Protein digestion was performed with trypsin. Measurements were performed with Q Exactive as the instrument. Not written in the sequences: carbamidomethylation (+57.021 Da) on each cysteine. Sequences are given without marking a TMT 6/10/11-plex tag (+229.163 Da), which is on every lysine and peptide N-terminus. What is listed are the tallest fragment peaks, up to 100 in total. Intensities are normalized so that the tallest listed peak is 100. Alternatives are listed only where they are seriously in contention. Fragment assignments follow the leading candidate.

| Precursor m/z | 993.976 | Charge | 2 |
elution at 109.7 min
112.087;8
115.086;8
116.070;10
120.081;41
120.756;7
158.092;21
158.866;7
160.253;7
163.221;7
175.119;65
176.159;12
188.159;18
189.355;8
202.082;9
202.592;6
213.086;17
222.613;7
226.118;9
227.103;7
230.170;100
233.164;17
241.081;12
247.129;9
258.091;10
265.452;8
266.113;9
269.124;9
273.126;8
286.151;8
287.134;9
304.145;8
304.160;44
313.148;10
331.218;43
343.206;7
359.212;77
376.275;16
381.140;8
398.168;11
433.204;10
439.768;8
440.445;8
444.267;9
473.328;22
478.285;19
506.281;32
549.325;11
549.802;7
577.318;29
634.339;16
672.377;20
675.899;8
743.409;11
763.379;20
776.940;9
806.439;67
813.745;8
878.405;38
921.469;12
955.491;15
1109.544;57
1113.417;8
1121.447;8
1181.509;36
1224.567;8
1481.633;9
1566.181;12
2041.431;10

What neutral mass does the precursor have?
1985.937 Da, where the mass equals 2 times (m/z − 1.00728).

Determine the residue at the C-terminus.
It is arginine (R).

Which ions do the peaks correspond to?
175.119 -> y1, 304.160 -> y2, 433.204 -> y3, 806.439 -> y6, 921.469 -> y7, 1109.544 -> y9, 1224.567 -> y10, 359.212 -> b1, 506.281 -> b2, 577.318 -> b3, 634.339 -> b4, 763.379 -> b5, 878.405 -> b6, 1181.509 -> b9, 158.092 -> y1-NH3, 286.151 -> y2-H2O, 287.134 -> y2-NH3, 331.218 -> a1, 478.285 -> a2, 549.325 -> a3, 112.087 -> R-NH3 immonium, 120.081 -> F immonium, 230.170 -> tag ion

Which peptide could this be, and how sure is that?
EFAGEDTSDLFLEER
Probability: 99%

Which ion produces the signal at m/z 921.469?
The peak at m/z 921.469 is y7: the last 7 residues (DLFLEER), charge 1+.

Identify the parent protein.
Exportin-1 (XPO1, O14980), residues 1024 to 1038.